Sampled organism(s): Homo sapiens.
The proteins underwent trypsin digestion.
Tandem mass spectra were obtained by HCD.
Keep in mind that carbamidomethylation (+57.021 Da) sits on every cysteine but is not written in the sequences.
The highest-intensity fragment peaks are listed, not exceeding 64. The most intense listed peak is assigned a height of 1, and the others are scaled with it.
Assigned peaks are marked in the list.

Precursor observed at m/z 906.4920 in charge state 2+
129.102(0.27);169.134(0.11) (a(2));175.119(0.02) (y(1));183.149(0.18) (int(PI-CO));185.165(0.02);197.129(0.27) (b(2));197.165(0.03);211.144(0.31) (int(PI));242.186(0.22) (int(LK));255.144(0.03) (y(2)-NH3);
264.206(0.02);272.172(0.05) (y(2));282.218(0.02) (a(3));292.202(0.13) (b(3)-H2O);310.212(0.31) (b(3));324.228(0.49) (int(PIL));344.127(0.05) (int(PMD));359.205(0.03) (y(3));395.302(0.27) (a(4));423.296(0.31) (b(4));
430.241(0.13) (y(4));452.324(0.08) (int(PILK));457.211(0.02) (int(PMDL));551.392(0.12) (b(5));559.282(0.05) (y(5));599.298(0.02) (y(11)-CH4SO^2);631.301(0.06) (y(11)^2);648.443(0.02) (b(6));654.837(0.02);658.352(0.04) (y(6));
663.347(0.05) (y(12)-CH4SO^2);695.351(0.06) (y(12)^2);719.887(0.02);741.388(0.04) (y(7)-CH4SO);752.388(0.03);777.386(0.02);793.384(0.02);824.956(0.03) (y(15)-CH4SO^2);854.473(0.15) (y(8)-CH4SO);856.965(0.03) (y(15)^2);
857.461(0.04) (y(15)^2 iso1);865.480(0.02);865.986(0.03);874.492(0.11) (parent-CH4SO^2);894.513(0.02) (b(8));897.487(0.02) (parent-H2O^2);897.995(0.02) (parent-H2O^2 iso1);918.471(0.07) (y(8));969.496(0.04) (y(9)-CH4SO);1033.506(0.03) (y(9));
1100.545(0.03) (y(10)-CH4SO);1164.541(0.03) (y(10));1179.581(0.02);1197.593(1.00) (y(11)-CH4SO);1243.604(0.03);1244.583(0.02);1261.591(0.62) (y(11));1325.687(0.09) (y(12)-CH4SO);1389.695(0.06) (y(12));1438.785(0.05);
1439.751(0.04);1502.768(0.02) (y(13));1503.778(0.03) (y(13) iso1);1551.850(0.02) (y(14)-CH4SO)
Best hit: VPILKPMDLM[Oxidation]VEASPR
Assignment confidence: very high
PTMs: oxidation on M10
Molecular formula: C80H138N20O23S2
Precursor error: +0.5 ppm
Cleavages seen: 14 of 15
Protein's organism: Homo sapiens
Observed mass: 1810.969 Da